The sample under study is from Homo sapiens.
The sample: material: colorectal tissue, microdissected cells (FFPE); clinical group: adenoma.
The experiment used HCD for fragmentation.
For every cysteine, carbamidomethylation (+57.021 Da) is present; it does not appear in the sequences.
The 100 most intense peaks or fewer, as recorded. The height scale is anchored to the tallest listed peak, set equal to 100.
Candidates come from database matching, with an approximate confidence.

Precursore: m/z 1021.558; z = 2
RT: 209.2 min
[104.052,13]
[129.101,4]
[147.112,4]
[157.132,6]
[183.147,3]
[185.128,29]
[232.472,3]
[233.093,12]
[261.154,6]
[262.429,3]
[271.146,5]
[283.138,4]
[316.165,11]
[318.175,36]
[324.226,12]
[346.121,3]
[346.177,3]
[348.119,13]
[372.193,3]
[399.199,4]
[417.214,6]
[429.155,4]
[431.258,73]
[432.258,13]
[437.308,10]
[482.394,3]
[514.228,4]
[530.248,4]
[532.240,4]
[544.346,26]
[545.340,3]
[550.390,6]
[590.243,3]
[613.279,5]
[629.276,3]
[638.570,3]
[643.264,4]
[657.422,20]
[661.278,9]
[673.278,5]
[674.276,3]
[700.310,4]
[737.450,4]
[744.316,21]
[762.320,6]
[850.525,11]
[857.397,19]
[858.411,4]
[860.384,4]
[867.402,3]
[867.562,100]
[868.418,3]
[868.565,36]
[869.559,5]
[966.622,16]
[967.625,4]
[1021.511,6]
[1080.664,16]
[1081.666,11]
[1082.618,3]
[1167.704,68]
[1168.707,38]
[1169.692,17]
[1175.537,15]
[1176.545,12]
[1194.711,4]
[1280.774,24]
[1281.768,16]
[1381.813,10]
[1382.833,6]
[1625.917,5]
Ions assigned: y8 at 867.562, y4 at 431.258, y11 at 1167.704, y11 M+1 at 1168.707, y8 M+1 at 868.565, y3 at 318.175, b2 at 185.128, y5 at 544.346, y12 at 1280.774, b7-H2O at 744.316, y6 at 657.422, b8-H2O at 857.397, y10 at 1080.664, y12 M+1 at 1281.768, y9 at 966.622, b11 at 1175.537, internal MTD at 348.119, imm. M at 104.052, y4 M+1 at 432.258, internal MT at 233.093, b11 M+1 at 1176.545, internal PIL at 324.226, y10 M+1 at 1081.666, b3 at 316.165, y8-NH3 at 850.525, y13 at 1381.813, internal PILI at 437.308, b6 at 661.278, a2 at 157.132, internal PILIL at 550.390, b4 at 417.214, b7 at 762.320, y2 at 261.154, y15 at 1625.917, y9 M+1 at 967.625, y1-H2O at 129.101, b5-H2O at 514.228, b4-H2O at 399.199, b6-H2O at 643.264, b5 at 532.240, y1 at 147.112, internal LMT at 346.177, internal TDE at 346.121
Assignment: ALMTDETISNVPILILGNK
Posterior probability: 0.99
Formula: C90H156N22O29S
Theoretical neutral mass: 2041.1129 Da
Cleavages seen: 16 of 18
Measured neutral mass: 2041.101 Da
Order not shown by the fragments: A1-L2, P12-I13